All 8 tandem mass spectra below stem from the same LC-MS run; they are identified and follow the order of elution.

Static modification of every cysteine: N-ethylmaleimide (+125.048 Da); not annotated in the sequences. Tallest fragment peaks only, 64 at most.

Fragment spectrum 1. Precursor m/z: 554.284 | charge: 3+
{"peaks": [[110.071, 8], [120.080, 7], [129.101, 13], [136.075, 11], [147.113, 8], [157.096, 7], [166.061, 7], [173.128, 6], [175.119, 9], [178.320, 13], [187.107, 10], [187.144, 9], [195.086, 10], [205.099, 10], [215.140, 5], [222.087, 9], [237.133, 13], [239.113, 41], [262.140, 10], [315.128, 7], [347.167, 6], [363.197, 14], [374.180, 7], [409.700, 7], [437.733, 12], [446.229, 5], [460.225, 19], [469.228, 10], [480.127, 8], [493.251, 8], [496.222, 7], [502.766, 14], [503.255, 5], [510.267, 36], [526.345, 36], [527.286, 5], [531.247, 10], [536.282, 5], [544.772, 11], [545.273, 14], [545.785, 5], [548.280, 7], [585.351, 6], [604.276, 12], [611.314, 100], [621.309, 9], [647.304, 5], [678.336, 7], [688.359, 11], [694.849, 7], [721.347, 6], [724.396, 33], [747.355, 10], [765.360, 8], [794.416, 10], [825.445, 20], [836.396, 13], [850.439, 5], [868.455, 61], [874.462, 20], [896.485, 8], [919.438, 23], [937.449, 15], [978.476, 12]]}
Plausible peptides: {"VHQQQGSATITFTSR": "99%"}
Monoisotopic mass: 1659.8329 Da
Assignments: 175.119 -> y1, 363.197 -> y3, 510.267 -> y4, 611.314 -> y5, 724.396 -> y6, 825.445 -> y7, 896.485 -> y8, 237.133 -> b2, 493.251 -> b4, 621.309 -> b5, 678.336 -> b6, 765.360 -> b7, 836.396 -> b8, 937.449 -> b9, 469.228 -> b9++, 604.276 -> b5-NH3, 747.355 -> b7-H2O, 374.180 -> b7-H2O++, 409.700 -> b8-H2O++, 919.438 -> b9-H2O, 460.225 -> b9-H2O++, 548.280 -> precursor-H2O+++, 187.144 -> int(TI-CO), 215.140 -> int(TI), 110.071 -> imm(H), 120.080 -> imm(F)

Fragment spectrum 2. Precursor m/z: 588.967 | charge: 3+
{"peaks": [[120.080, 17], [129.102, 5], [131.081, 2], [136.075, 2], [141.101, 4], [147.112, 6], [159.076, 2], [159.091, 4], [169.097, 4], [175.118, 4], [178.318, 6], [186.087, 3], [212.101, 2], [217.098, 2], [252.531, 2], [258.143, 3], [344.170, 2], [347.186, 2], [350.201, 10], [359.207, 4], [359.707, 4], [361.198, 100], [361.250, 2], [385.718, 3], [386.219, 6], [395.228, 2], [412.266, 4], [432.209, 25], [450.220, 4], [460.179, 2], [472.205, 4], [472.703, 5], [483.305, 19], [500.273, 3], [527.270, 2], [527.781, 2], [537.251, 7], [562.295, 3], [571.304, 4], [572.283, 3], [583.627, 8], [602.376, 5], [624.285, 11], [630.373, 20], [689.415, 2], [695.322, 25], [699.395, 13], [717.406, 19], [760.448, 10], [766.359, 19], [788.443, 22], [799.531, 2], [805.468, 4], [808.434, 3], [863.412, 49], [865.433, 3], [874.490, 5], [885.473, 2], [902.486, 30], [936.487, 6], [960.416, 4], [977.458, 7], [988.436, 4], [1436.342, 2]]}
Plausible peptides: {"RALAAFSANPAASSSSEK": "99%"}
Monoisotopic mass: 1763.8802 Da
Assignments: 147.112 -> y1, 450.220 -> y4, 537.251 -> y5, 624.285 -> y6, 695.322 -> y7, 766.359 -> y8, 863.412 -> y9, 432.209 -> y9++, 977.458 -> y10, 412.266 -> b4, 483.305 -> b5, 630.373 -> b6, 717.406 -> b7, 359.207 -> b7++, 788.443 -> b8, 902.486 -> b9, 500.273 -> b10++, 571.304 -> b12++, 129.102 -> y1-H2O, 258.143 -> y2-H2O, 217.098 -> y4-NH3++, 699.395 -> b7-H2O, 350.201 -> b7-H2O++, 385.718 -> b8-H2O++, 602.376 -> a6, 689.415 -> a7, 760.448 -> a8, 874.490 -> a9, 131.081 -> int(SA-CO), 141.101 -> int(PA-CO), 159.076 -> int(SA), 169.097 -> int(PA), 186.087 -> int(AN), 212.101 -> int(NP), 120.080 -> imm(F)

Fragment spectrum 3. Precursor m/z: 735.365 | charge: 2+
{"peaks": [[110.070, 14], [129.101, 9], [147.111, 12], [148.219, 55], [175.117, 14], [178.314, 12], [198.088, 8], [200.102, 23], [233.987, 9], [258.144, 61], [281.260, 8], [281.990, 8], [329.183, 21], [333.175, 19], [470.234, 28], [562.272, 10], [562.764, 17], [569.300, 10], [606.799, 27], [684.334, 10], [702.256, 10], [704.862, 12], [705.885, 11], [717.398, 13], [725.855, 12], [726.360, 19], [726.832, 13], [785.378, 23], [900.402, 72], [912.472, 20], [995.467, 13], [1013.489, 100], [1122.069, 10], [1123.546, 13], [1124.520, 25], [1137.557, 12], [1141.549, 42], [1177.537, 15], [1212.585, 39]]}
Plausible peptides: {"SGLAQLDTDVHGEK": "99%"}
Monoisotopic mass: 1468.7158 Da
Assignments: 147.111 -> y1, 333.175 -> y3, 470.234 -> y4, 569.300 -> y5, 684.334 -> y6, 785.378 -> y7, 900.402 -> y8, 1013.489 -> y9, 1141.549 -> y10, 1212.585 -> y11, 606.799 -> y11++, 258.144 -> b3, 329.183 -> b4, 1137.557 -> b11, 129.101 -> y1-H2O, 995.467 -> y9-H2O, 1123.546 -> y10-H2O, 1124.520 -> y10-NH3, 562.272 -> y10-H2O++, 562.764 -> y10-NH3++, 1177.537 -> b12-NH3, 726.360 -> precursor-H2O++, 200.102 -> int(AQ), 110.070 -> imm(H)

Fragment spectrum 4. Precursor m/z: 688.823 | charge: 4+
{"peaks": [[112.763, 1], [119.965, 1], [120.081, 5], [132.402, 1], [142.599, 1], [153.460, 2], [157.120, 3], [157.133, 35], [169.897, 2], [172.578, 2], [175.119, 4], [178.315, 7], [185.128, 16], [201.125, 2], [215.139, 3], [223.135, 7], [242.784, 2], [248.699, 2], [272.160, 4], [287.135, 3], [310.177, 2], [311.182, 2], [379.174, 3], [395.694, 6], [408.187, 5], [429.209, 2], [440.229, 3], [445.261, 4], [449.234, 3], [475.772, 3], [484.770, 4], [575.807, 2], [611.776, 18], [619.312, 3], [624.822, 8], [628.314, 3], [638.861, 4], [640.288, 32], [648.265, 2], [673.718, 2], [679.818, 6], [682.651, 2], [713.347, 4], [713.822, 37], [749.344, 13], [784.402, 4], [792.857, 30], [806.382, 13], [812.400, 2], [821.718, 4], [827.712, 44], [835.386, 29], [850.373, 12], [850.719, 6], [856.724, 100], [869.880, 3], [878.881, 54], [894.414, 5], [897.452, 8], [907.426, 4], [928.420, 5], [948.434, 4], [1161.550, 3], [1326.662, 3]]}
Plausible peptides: {"ALSPRPM(+15.99)QVGDSAFGPGYDETDGGRR": "99%"}
Monoisotopic mass: 2751.2671 Da
Assignments: 175.119 -> y1, 445.261 -> y4, 223.135 -> y4++, 395.694 -> y7++, 611.776 -> y11++, 408.187 -> y11+++, 640.288 -> y12++, 713.822 -> y13++, 749.344 -> y14++, 792.857 -> y15++, 850.373 -> y16++, 878.881 -> y17++, 928.420 -> y18++, 827.712 -> y23+++, 856.724 -> y24+++, 894.414 -> y25+++, 185.128 -> b2, 272.160 -> b3, 897.452 -> b8, 449.234 -> b8++, 628.314 -> b12++, 1326.662 -> b13, 869.880 -> y17-H2O++, 440.229 -> b8-H2O++, 619.312 -> b12-H2O++, 157.133 -> a2, 201.125 -> int(LS), 120.081 -> imm(F)

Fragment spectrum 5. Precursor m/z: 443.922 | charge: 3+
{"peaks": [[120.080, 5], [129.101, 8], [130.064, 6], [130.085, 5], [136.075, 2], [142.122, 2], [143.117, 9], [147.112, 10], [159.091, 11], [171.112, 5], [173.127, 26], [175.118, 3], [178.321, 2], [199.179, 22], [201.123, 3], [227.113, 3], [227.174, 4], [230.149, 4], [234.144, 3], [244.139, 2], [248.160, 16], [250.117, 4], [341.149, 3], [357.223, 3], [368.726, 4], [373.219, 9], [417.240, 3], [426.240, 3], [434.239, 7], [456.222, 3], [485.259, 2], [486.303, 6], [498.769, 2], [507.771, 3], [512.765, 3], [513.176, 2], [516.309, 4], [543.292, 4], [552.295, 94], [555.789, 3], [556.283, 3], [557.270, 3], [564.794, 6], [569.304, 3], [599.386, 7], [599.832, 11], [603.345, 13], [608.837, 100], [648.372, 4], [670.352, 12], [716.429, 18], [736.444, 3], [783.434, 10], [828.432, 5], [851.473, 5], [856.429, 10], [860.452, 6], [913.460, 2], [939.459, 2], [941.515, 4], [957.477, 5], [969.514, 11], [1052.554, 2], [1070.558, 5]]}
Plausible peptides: {"ILSRPDTLWTK": "99%"}
Monoisotopic mass: 1328.7452 Da
Assignments: 147.112 -> y1, 248.160 -> y2, 434.239 -> y3, 648.372 -> y5, 860.452 -> y7, 552.295 -> y9++, 608.837 -> y10++, 227.174 -> b2, 783.434 -> b7, 129.101 -> y1-H2O, 130.085 -> y1-NH3, 230.149 -> y2-H2O, 543.292 -> y9-H2O++, 599.832 -> y10-H2O++, 199.179 -> a2, 173.127 -> int(LS-CO), 201.123 -> int(LS), 244.139 -> int(SR), 357.223 -> int(LSR), 456.222 -> int(SRPD), 159.091 -> imm(W)

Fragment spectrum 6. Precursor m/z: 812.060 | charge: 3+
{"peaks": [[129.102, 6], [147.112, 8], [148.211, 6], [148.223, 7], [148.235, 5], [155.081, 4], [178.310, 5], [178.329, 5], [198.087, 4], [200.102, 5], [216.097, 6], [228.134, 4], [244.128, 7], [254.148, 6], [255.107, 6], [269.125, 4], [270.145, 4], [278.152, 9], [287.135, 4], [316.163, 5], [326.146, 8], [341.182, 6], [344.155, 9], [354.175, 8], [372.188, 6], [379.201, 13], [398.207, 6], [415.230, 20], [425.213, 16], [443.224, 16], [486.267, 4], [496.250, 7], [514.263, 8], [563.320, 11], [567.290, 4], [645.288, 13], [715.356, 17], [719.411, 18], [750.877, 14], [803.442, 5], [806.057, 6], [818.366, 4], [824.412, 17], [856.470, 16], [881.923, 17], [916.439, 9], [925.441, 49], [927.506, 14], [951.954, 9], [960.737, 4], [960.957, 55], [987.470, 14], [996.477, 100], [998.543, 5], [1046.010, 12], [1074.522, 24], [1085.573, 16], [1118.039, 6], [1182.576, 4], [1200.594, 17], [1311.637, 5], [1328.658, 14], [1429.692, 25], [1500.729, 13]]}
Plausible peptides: {"AGASGVAASDFATQDSAAHGVALTMK": "99%"}
Monoisotopic mass: 2433.1594 Da
Assignments: 147.112 -> y1, 278.152 -> y2, 379.201 -> y3, 563.320 -> y5, 719.411 -> y7, 856.470 -> y8, 927.506 -> y9, 998.543 -> y10, 1085.573 -> y11, 1200.594 -> y12, 1328.658 -> y13, 1429.692 -> y14, 715.356 -> y14++, 1500.729 -> y15, 750.877 -> y15++, 824.412 -> y16++, 881.923 -> y17++, 925.441 -> y18++, 960.957 -> y19++, 996.477 -> y20++, 1046.010 -> y21++, 1074.522 -> y22++, 1118.039 -> y23++, 200.102 -> b3, 287.135 -> b4, 344.155 -> b5, 443.224 -> b6, 514.263 -> b7, 129.102 -> y1-H2O, 1182.576 -> y12-H2O, 1311.637 -> y13-NH3, 916.439 -> y18-H2O++, 951.954 -> y19-H2O++, 269.125 -> b4-H2O, 326.146 -> b5-H2O, 425.213 -> b6-H2O, 496.250 -> b7-H2O, 567.290 -> b8-H2O, 316.163 -> a5, 415.230 -> a6, 486.267 -> a7, 806.057 -> precursor-H2O+++, 198.087 -> int(GAS-H2O), 216.097 -> int(GAS), 228.134 -> int(GVA), 244.128 -> int(SGV)

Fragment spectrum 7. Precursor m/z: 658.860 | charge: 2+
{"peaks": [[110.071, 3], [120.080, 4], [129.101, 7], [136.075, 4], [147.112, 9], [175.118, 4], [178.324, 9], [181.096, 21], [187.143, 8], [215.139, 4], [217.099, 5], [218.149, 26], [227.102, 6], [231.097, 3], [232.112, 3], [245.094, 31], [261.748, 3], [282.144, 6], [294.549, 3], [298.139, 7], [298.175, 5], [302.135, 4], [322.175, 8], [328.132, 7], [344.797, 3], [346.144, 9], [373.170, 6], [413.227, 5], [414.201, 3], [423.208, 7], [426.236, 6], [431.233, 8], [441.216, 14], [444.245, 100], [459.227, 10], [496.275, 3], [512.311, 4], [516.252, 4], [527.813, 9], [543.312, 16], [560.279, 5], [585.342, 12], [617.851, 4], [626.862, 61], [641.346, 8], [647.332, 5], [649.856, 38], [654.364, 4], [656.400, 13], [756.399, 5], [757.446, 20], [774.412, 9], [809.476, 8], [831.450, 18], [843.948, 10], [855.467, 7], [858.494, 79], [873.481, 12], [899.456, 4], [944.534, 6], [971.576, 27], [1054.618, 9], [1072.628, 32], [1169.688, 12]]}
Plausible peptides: {"M(+15.99)PTITTLVPEAK": "99%"}
Monoisotopic mass: 1315.7057 Da
Assignments: 147.112 -> y1, 218.149 -> y2, 444.245 -> y4, 543.312 -> y5, 656.400 -> y6, 757.446 -> y7, 858.494 -> y8, 971.576 -> y9, 1072.628 -> y10, 1169.688 -> y11, 585.342 -> y11++, 245.094 -> b2, 346.144 -> b3, 459.227 -> b4, 560.279 -> b5, 774.412 -> b7, 873.481 -> b8, 129.101 -> y1-H2O, 426.236 -> y4-H2O, 1054.618 -> y10-H2O, 527.813 -> y10-H2O++, 181.096 -> b2-CH4SO, 282.144 -> b3-CH4SO, 328.132 -> b3-H2O, 441.216 -> b4-H2O, 496.275 -> b5-CH4SO, 756.399 -> b7-H2O, 809.476 -> b8-CH4SO, 855.467 -> b8-H2O, 217.099 -> a2, 431.233 -> a4, 626.862 -> precursor-CH4SO++, 649.856 -> precursor-H2O++, 187.143 -> int(TI-CO), 215.139 -> int(TI), 227.102 -> int(PE), 298.139 -> int(PEA)

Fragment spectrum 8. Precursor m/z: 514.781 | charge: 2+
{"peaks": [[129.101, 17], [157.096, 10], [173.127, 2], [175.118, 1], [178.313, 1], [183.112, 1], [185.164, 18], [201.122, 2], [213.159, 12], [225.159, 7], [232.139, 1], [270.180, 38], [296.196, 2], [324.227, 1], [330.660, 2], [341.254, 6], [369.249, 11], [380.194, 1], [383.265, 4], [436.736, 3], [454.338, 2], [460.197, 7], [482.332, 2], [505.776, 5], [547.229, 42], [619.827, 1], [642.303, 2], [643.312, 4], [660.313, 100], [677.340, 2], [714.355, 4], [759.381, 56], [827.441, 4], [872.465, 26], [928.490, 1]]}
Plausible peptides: {"GVLVLSCGR": "99%"}
Monoisotopic mass: 1027.5485 Da
Assignments: 175.118 -> y1, 232.139 -> y2, 460.197 -> y3, 547.229 -> y4, 660.313 -> y5, 330.660 -> y5++, 759.381 -> y6, 380.194 -> y6++, 872.465 -> y7, 436.736 -> y7++, 157.096 -> b2, 270.180 -> b3, 369.249 -> b4, 482.332 -> b5, 642.303 -> y5-H2O, 129.101 -> a2, 341.254 -> a4, 454.338 -> a5, 505.776 -> precursor-H2O++, 173.127 -> int(LS-CO), 183.112 -> int(LS-H2O), 185.164 -> int(VL-CO), 201.122 -> int(LS), 213.159 -> int(VL)

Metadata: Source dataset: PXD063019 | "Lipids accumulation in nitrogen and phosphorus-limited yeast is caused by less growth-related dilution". The study's record names Yarrowia lipolytica and Rhodotorula toruloides. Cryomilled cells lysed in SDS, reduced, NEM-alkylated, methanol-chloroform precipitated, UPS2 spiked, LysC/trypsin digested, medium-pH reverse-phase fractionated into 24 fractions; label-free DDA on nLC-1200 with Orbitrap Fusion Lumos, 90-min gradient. The sample: strain: IFO0880; material: cells; method: label-free data-dependent acquisition, Orbitrap Fusion Lumos. Protein cleavage by trypsin. The fragments were produced by HCD.